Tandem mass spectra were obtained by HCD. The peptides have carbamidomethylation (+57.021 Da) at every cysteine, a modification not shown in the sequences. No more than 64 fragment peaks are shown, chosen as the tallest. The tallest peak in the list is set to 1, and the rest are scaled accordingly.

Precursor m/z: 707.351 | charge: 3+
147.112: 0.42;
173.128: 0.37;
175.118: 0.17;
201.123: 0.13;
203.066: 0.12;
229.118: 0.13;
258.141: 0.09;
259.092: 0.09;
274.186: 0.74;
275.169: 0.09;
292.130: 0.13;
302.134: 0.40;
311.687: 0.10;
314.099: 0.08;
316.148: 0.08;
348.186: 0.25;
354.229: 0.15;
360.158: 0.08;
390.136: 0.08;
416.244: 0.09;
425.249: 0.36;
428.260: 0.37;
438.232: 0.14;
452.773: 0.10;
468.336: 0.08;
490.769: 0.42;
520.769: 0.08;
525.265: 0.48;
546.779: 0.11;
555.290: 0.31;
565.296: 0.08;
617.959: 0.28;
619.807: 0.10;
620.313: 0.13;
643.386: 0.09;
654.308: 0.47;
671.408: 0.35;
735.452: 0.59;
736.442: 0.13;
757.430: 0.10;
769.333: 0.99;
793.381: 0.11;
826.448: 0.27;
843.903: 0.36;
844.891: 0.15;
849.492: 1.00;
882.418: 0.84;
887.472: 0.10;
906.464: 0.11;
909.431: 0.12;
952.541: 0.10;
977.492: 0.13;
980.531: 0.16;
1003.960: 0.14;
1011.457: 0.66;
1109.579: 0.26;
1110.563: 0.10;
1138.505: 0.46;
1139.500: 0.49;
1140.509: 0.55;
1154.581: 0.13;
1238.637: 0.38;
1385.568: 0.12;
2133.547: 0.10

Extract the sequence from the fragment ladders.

From precursor m/z 707.351 and charge 3+, the neutral mass comes to 2119.031 Da.

Beginning at water plus a proton (19.018), read the y ions from the C-terminus:
y1 147.112: +128.094 = K
y2 275.169: +128.057 = Q
y3 438.232: +163.063 = Y
y4 525.265: +87.033 = S
y5 654.308: +129.043 = E
y6 769.333: +115.025 = D
y7 882.418: +113.085 = L/I
y8 1011.457: +129.039 = E
y9 1140.509: +129.052 = E
MH+ exceeds the last y ion by 979.53, corresponding to a stretch of undetermined residues

b ladder, starting at 1.007 for a proton, read from the N-terminus:
b(n) 428.260: +427.253 = a stretch of undetermined residues
b(n) 735.452: +307.192 = a stretch of undetermined residues
b(n) 849.492: +114.040 = N
b(n) 980.531: +131.039 = M
b(n) 1109.579: +129.048 = E

Putting the steps together: [427.253][307.192]NMEELDESYQK. This is not a full sequence. I and L are not distinguished.

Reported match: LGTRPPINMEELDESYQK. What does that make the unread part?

427.253: LGTR, 427.254 by calculation
307.192: PPI, 307.190 by calculation
Peptide mass: 2119.026 Da (calculated).

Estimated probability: 99%
Ions assigned: y1 (147.11) | y2 (275.17) | y3 (438.23) | y4 (525.27) | y5 (654.31) | y6 (769.33) | y7 (882.42) | y8 (1011.46) | y9 (1140.51) | y11 (1385.57) | b4 (428.26) | b6²⁺ (311.69) | b7 (735.45) | b8 (849.49) | b8²⁺ (425.25) | b9 (980.53) | b9²⁺ (490.77) | b10 (1109.58) | b10²⁺ (555.29) | b11²⁺ (619.81) | y2-NH3 (258.14) | b8-H2O²⁺ (416.24) | b10-NH3²⁺ (546.78) | a9 (952.54) | LD-CO internal (201.12) | LD internal (229.12) | EE internal (259.09) | YQ internal (292.13) | b11²⁺ M+1 (620.31)